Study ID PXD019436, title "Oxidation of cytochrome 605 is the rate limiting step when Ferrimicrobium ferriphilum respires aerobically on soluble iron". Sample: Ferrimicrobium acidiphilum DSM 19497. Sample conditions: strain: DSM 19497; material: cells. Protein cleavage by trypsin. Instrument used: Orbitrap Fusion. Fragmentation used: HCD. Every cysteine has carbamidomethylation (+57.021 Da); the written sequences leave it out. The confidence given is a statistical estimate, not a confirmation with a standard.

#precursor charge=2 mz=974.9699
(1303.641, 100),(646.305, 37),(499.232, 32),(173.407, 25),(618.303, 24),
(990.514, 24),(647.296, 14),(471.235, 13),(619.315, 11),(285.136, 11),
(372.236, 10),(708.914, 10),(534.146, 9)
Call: FVDHFPSEPELVEEFK - tentative, 60%
Peak assignments: y(11) at 1303.641; b(5) at 646.305; b(4) at 499.232; a(5) at 618.303; y(8) at 990.514; a(4) at 471.235; internal HF at 285.136